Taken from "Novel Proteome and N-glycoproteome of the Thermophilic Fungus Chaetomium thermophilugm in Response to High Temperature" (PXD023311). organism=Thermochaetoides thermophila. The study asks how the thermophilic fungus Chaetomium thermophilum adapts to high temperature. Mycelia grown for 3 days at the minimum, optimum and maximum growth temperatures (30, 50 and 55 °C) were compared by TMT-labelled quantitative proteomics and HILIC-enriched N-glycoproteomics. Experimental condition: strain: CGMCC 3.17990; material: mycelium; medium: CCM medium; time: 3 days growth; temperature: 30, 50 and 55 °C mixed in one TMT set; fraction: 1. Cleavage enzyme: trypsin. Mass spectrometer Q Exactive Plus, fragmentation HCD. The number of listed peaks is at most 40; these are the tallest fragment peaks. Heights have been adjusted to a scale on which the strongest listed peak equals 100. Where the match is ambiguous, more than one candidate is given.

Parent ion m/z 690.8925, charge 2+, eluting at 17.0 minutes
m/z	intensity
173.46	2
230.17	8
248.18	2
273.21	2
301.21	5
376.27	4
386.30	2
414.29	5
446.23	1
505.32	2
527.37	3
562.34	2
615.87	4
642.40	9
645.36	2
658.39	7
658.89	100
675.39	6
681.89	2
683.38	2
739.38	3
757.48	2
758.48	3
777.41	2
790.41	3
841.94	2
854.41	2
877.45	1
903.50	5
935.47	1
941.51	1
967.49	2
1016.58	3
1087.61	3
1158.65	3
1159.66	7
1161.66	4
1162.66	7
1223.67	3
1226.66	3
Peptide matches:
1) (tmt)-AILDSM(ox)EK(tmt), probability 0.99
Chemical formula: C54[13C]8H107N11[15N]2O19S
Error: -2.3 ppm
Bonds covered: 6 of 7
Residues the ladder does not order: S5-M6
What each peak is: 230.17 intact tag | 273.21 a1 | 301.21 b1 | 376.27 y1 | 386.30 a2 | 414.29 b2 | 505.32 y2 | 527.37 b3 | 642.40 b4 | 658.89 parent-CH4SO++ | 675.39 y4-CH4SO | 681.89 parent-H2O++ | 739.38 y4 | 790.41 y5-CH4SO | 854.41 y5 | 903.50 y6-CH4SO | 941.51 b7-CH4SO | 967.49 y6 | 1016.58 y7-CH4SO